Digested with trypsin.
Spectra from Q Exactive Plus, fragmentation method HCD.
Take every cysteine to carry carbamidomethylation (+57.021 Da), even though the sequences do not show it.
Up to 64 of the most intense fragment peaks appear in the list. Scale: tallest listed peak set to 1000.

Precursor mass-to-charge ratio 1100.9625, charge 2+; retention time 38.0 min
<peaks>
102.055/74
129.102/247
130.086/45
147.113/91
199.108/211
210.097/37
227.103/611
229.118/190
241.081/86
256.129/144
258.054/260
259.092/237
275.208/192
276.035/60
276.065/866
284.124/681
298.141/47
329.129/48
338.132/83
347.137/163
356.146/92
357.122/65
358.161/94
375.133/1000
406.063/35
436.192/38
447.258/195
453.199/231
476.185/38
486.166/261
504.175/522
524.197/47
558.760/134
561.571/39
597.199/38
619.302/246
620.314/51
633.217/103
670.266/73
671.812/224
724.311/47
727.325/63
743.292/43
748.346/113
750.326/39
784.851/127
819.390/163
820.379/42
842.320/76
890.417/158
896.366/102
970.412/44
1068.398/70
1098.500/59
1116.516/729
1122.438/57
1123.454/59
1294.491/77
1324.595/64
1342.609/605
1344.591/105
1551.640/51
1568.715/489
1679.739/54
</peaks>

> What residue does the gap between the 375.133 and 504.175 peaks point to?
The spacing comes out at 129.042. That corresponds to glutamate (E), residue mass 129.043.

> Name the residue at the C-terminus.
K (lysine).

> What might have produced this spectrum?
* [+27.9949]-SCVEEPEPEPEAAEGDGDKK (0.90)

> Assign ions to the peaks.
375.133 → b_3
276.065 → b_2
1116.516 → y_11
227.103 → EP internal
1342.609 → y_13
504.175 → b_4
1568.715 → y_15
486.166 → b_4-H2O
258.054 → b_2-H2O
129.102 → y_1-H2O
619.302 → y_6
259.092 → EE internal
453.199 → EPEP internal
671.812 → y_13++
199.108 → EP-CO internal
447.258 → y_4
275.208 → y_2
229.118 → VE internal
347.137 → a_3
819.390 → y_8
890.417 → y_9
558.760 → y_11++
784.851 → y_15++
748.346 → y_7
633.217 → b_5
358.161 → VEE internal
356.146 → EEP internal
147.113 → y_1
241.081 → EE-H2O internal
338.132 → EEP-H2O internal
102.055 → Imm-E
357.122 → b_3-H2O
1324.595 → y_13-H2O
727.325 → y_14-H2O++
1098.500 → y_11-H2O
1679.739 → y_16-H2O
298.141 → PEA internal
130.086 → y_1-NH3